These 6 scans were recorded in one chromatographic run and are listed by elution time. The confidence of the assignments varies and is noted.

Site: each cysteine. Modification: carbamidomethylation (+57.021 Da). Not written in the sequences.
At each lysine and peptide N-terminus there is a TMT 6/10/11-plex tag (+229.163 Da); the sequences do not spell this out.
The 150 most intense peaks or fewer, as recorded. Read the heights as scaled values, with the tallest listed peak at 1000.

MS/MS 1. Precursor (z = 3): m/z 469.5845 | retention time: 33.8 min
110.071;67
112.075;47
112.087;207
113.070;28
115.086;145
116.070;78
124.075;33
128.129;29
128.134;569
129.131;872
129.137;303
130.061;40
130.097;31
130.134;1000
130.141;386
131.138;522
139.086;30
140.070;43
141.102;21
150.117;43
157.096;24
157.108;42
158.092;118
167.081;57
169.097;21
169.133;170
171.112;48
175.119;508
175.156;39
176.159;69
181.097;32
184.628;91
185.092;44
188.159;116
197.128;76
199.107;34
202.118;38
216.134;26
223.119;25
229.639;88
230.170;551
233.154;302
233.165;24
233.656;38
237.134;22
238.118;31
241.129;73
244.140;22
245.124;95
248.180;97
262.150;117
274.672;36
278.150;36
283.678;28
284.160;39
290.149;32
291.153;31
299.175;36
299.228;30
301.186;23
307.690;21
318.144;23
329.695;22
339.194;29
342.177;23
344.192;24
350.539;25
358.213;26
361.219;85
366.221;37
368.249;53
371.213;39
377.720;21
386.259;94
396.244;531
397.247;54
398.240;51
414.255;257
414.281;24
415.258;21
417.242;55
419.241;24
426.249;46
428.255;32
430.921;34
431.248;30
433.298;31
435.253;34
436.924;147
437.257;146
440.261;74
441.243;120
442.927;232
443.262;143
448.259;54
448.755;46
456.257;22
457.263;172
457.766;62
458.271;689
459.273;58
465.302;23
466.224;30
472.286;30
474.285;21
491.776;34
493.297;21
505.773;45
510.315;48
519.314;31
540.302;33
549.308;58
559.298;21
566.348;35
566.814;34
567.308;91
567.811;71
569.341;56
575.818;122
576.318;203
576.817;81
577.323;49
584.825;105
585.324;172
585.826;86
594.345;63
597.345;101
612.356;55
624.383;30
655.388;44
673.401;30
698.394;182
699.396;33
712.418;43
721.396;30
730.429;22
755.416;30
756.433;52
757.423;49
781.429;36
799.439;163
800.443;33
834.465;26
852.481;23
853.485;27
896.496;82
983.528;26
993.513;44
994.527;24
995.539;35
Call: PS(+79.97)PTTRPVSR
Conf.: very high, 98%
Also possible: none
From protein: Cip1-interacting zinc finger protein (CIZ1, Q9ULV3)
Location: 837-846
Neutral mass: 1405.732 Da
Termini: one end was not made by the enzyme
Annotation: 130.134 tag reporter | 129.131 tag reporter | 458.271 y4 | 128.134 tag reporter | 230.170 whole tag | 396.244 b2-H3PO4 | 131.138 tag reporter | 175.119 y1 | 130.141 tag reporter | 129.137 tag reporter | 112.087 imm(R-NH3) | 698.394 y6-NH3 | 457.263 y8^2 | 799.439 y7-NH3 | 436.924 prec-H3PO4^3 | 437.257 prec-H3PO4^3+i | 441.243 y4-NH3 | 158.092 y1-NH3 | 262.150 y2 | 597.345 y5-NH3 | 245.124 y2-NH3 | 229.639 y4^2 | 361.219 y3 | 896.496 y8-NH3 | 440.261 y4-H2O | 594.345 b4-H3PO4 | 457.766 y8^2+i | 459.273 y4+i | 397.247 b2-H3PO4+i | 448.259 y8-H2O^2 | 426.249 b6-H3PO4^2 | 448.755 y8-NH3^2 | 157.108 y1-H2O | 284.160 internal PVS | 299.175 y5-NH3^2 | 491.776 y9-H3PO4^2 | 699.396 y6-NH3+i | 800.443 y7-NH3+i | 299.228 a1 | 466.224 a2 | 128.129 tag reporter | 358.213 y6^2 | 344.192 y3-NH3 | 244.140 y2-H2O | 456.257 internal PTTR | 493.297 b3-H3PO4 | 307.690 y5^2

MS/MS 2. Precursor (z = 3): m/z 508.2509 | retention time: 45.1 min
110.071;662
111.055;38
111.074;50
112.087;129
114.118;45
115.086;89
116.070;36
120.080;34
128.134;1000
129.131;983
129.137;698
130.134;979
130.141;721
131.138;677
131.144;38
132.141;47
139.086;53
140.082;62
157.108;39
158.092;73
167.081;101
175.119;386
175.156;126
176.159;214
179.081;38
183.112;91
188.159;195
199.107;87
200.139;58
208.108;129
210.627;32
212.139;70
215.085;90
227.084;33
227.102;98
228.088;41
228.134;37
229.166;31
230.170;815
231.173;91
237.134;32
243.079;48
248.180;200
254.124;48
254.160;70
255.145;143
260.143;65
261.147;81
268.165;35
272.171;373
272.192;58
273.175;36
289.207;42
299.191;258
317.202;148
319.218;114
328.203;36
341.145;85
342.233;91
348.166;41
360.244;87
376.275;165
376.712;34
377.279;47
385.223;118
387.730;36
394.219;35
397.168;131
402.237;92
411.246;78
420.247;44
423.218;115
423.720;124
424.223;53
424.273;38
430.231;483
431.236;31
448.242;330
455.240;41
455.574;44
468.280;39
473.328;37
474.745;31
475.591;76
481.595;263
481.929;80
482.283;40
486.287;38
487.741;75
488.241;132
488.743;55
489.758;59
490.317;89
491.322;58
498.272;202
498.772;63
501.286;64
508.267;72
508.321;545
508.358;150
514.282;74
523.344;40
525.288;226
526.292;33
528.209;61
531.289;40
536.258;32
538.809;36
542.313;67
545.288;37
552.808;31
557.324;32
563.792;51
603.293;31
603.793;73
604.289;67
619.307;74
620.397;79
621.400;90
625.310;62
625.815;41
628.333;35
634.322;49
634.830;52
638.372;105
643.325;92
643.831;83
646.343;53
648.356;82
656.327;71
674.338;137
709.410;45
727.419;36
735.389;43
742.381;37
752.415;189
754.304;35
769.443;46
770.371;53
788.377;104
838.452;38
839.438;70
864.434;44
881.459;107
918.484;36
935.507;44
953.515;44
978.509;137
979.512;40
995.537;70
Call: S(+79.97)MPENLNRPR
Conf.: very high, 99%
Also possible: none
From protein: M-phase inducer phosphatase 3 (CDC25C, P30307)
Location: 216-225
Neutral mass: 1521.731 Da
Termini: one end was not made by the enzyme
Annotation: 128.134 tag reporter | 129.131 tag reporter | 130.134 tag reporter | 230.170 whole tag | 130.141 tag reporter | 129.137 tag reporter | 131.138 tag reporter | 430.231 b2-H3PO4 | 175.119 y1 | 272.171 y2 | 525.288 y4-NH3 | 498.272 y8^2 | 752.415 y6-NH3 | 255.145 y2-NH3 | 978.509 y8-NH3 | 397.168 b1 | 112.087 imm(R-NH3) | 385.223 y6^2 | 881.459 y7-NH3 | 638.372 y5-NH3 | 231.173 whole tag+i | 341.145 internal PEN | 411.246 y3-NH3 | 475.591 prec-H3PO4^3 | 158.092 y1-NH3 | 656.327 b4-H3PO4 | 254.160 y2-H2O | 995.537 y8 | 542.313 y4 | 498.772 y8^2+i | 528.209 b2 | 489.758 y8-NH3^2 | 770.371 b5-H3PO4 | 563.792 y9^2 | 132.141 tag reporter+i | 769.443 y6 | 979.512 y8-NH3+i | 157.108 y1-H2O | 131.144 tag reporter | 328.203 y5^2 | 273.175 y2+i | 754.304 b4 | 376.712 y6-NH3^2 | 526.292 y4-NH3+i | 431.236 b2-H3PO4+i

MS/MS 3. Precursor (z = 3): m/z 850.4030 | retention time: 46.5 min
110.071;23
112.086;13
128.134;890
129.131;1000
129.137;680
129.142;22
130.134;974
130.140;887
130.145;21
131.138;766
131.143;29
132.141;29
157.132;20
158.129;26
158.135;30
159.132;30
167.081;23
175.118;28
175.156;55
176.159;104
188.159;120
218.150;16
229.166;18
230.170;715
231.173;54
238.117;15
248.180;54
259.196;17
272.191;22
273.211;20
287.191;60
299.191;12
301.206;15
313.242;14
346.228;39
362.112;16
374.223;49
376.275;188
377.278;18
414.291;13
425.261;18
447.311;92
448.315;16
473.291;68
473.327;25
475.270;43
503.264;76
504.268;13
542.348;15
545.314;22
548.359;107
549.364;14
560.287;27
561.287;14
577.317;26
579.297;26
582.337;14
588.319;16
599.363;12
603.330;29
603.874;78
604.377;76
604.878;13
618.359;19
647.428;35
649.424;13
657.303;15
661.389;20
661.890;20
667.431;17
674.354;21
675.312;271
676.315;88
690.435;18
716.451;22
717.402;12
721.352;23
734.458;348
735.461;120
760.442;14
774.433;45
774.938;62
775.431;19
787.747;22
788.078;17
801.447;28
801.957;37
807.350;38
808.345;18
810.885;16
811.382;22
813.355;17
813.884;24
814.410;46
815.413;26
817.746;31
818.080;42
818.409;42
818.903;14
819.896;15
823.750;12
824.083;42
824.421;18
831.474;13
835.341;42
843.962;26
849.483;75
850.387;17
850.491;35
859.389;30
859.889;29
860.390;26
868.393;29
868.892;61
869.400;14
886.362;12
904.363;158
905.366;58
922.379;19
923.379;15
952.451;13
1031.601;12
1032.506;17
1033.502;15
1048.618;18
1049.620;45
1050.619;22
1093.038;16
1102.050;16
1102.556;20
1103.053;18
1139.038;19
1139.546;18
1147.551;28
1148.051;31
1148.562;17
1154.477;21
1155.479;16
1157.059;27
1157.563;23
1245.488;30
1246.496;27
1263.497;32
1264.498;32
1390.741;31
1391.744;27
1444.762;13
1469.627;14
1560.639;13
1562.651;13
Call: GSEGDCSPEDKN(+0.98)S(+79.97)VTAK
Conf.: high, 90%
Also possible: none
From protein: G patch domain-containing protein 8 (GPATCH8, Q9UKJ3)
Location: 1075-1091
Neutral mass: 2548.187 Da
Annotation: 129.131 tag reporter | 130.134 tag reporter | 128.134 tag reporter | 130.140 tag reporter | 131.138 tag reporter | 230.170 whole tag | 129.137 tag reporter | 675.312 b5 | 376.275 y1 | 904.363 b7-H2O | 548.359 y3 | 447.311 y2 | 676.315 b5+i | 503.264 b3 | 287.191 b1 | 905.366 b7-H2O+i | 231.173 whole tag+i | 374.223 b2 | 814.410 internal PEDKN(+0.98) | 475.270 a3 | 818.080 prec-H3PO4^3+i | 835.341 b6 | 818.409 prec-H3PO4^3+2i | 346.228 a2 | 807.350 a6 | 647.428 y4 | 1264.498 b10+i | 1263.497 b10 | 817.746 prec-H3PO4^3 | 1245.488 b10-H2O | 859.389 b12-H2O^2 | 131.143 tag reporter | 859.889 b12-H2O^2+i | 868.393 b12^2 | 132.141 tag reporter+i | 1246.496 b10-H2O+i | 560.287 b4 | 815.413 internal PEDKN(+0.98)+i | 860.390 b12-H2O^2+2i | 811.382 b11^2+i | 129.142 tag reporter | 716.451 y5-H3PO4 | 130.145 tag reporter | 922.379 b7 | 377.278 y1+i | 259.196 a1 | 448.315 y2+i | 588.319 internal DKN(+0.98) | 810.885 b11^2 | 657.303 b5-H2O | 923.379 b7+i | 549.364 y3+i | 561.287 b4+i | 504.268 b3+i | 831.474 y6-H3PO4

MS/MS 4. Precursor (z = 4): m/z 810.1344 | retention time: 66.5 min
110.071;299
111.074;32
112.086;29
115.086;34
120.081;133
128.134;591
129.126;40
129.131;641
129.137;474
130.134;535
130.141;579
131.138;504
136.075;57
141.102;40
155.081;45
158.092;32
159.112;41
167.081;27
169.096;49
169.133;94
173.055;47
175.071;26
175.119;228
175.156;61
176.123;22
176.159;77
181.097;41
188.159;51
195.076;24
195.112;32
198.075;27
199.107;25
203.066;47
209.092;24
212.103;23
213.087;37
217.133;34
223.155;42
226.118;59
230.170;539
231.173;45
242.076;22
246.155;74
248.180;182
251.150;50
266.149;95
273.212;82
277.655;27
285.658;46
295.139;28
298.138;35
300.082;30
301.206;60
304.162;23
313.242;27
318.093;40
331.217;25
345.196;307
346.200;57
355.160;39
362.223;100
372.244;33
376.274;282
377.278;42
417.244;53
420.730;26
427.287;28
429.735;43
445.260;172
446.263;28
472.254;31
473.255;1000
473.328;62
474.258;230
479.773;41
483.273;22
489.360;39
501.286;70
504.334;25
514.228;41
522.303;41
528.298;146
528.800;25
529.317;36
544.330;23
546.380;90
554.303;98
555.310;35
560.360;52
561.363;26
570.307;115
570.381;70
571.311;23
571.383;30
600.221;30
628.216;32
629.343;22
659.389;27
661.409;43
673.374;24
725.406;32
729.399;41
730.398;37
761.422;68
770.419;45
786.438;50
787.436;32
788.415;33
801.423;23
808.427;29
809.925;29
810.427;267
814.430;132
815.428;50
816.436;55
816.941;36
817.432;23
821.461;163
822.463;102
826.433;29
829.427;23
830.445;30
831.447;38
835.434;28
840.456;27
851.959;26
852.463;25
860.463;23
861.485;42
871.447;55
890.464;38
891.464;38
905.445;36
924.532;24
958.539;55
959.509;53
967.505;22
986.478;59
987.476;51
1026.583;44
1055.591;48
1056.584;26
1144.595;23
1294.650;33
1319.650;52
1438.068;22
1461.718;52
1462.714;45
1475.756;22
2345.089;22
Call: DQPPFGDSDDSVEADKSS(+79.97)PGIHLER isolated at M+1
Conf.: moderate, 70%
Also possible: DQPPFGDSDDSVEADKS(+79.97)SPGIHLER isolated at M+1 (very low, 10%); something else (very low, 20%)
Same sequence; the site is what is uncertain.
Neutral mass: 3236.508 Da (M+1 peak)
Annotation (top candidate): 473.255 b2 | 129.131 tag reporter | 128.134 tag reporter | 130.141 tag reporter | 230.170 whole tag | 130.134 tag reporter | 131.138 tag reporter | 129.137 tag reporter | 345.196 b1 | 110.071 imm(H) | 474.258 b2+i | 175.119 y1 | 445.260 a2 | 821.461 y7 | 120.081 imm(F) | 814.430 b5 | 570.307 b3 | 822.463 y7+i | 554.303 y4 | 986.478 b7 | 346.200 b1+i | 871.447 b6 | 417.244 y3 | 987.476 b7+i | 786.438 a5 | 815.428 b5+i | 231.173 whole tag+i | 514.228 internal PPFGD | 318.093 internal DSD | 129.126 tag reporter | 555.310 y4+i | 111.074 imm(H)+i | 725.406 y11-H3PO4^2 | 158.092 y1-NH3 | 787.436 a5+i | 300.082 internal DSD-H2O | 112.086 imm(R-NH3) | 446.263 a2+i | 277.655 y4^2 | 673.374 internal EADK | 571.311 b3+i | 544.330 internal ADK | 304.162 y2 | 176.123 y1+i

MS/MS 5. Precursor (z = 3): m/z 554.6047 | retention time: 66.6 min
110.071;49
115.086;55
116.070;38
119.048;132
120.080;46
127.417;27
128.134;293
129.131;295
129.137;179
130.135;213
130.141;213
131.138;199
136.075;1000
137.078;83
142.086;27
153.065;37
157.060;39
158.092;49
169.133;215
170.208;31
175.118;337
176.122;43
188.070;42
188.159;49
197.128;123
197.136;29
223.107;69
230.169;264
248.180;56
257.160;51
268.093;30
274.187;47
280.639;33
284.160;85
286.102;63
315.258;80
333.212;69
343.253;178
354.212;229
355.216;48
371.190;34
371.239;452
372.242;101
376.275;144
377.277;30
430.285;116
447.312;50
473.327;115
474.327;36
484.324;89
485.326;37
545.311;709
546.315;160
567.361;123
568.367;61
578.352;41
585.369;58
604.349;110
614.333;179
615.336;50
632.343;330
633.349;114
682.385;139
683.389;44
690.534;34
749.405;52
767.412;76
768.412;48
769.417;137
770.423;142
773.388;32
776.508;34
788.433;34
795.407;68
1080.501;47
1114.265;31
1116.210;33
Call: LSDSYS(+79.97)N(+0.98)TLPVR
Conf.: high, 90%
Also possible: none
From protein: BAR/IMD domain-containing adapter protein 2 (BAIAP2, Q9UQB8)
Location: 333-344
Neutral mass: 1660.792 Da
Annotation: 136.075 imm(Y) | 545.311 b3 | 371.239 y3 | 175.118 y1 | 632.343 b4 | 129.131 tag reporter | 128.134 tag reporter | 230.169 whole tag | 354.212 y3-NH3 | 169.133 internal PV-CO | 130.135 tag reporter | 130.141 tag reporter | 131.138 tag reporter | 614.333 b4-H2O | 129.137 tag reporter | 343.253 b1 | 546.315 b3+i | 682.385 y6-H2O | 769.417 y7-H3PO4 | 567.361 y5-H2O | 197.128 internal PV | 430.285 b2 | 633.349 b4+i | 604.349 a4 | 372.242 y3+i | 484.324 y4 | 137.078 imm(Y)+i | 315.258 a1 | 767.412 a5 | 795.407 b5 | 568.367 y5-H2O+i | 585.369 y5 | 257.160 y2-NH3 | 615.336 b4-H2O+i | 158.092 y1-NH3 | 768.412 a5+i | 355.216 y3-NH3+i | 274.187 y2 | 1080.501 b8-H3PO4 | 683.389 y6-H2O+i | 176.122 y1+i | 485.326 y4+i

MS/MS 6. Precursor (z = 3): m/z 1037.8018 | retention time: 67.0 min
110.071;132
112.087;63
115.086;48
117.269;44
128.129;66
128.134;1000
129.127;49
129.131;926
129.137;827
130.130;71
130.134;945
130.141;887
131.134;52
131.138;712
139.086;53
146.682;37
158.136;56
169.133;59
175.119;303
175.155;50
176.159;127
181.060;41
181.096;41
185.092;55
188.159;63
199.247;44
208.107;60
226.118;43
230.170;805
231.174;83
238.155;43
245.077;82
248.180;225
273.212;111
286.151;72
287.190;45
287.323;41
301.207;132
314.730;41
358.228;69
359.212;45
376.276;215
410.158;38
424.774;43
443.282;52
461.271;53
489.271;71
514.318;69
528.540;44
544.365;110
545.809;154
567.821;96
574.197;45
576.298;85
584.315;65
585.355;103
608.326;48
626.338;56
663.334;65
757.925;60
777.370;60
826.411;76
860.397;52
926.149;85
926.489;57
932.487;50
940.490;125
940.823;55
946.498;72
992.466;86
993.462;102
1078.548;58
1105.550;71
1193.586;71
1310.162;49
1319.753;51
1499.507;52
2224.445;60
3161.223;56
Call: AGMSSNQSISS(+79.97)PVLDAVPRT(+79.97)PS(+79.97)RER
Conf.: low, 45%
Also possible: AGMSSNQSIS(+79.97)SPVLDAVPRT(+79.97)PS(+79.97)RER (very low, 15%); AGMSSNQSIS(+79.97)S(+79.97)PVLDAVPRTPS(+79.97)RER (very low, 15%); AGMSSNQSIS(+79.97)S(+79.97)PVLDAVPRT(+79.97)PSRER (very low, 10%); something else (very low, 15%)
Same sequence; the site is what is uncertain.
From protein: Serine/arginine repetitive matrix protein 2 (SRRM2, Q9UQ35)
Location: 1394-1418
Neutral mass: 3110.384 Da
Annotation (top candidate): 128.134 tag reporter | 130.134 tag reporter | 129.131 tag reporter | 130.141 tag reporter | 129.137 tag reporter | 230.170 whole tag | 131.138 tag reporter | 175.119 y1 | 301.207 b1 | 273.212 a1 | 993.462 b8+i | 992.466 b8 | 576.298 b4 | 231.174 whole tag+i | 286.151 y2-H2O | 130.130 tag reporter | 1105.550 b9 | 489.271 b3 | 358.228 b2 | 128.129 tag reporter | 663.334 b5 | 112.087 imm(R-NH3) | 777.370 b6 | 626.338 y5-H3PO4 | 461.271 a3 | 131.134 tag reporter | 129.127 tag reporter

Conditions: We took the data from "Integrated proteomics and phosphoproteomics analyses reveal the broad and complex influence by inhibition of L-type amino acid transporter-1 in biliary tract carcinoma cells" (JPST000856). In terms of species, the sample is from Homo sapiens. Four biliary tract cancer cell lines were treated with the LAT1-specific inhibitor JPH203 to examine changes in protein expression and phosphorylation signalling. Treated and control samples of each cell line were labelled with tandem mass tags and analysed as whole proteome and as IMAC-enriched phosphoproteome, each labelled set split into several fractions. Sample details: strain: KKU-213; material: biliary tract cancer cells; extract: IMAC phosphopeptide enrichment. Peptides were produced with trypsin as the protease. Acquisition instrument: Q Exactive.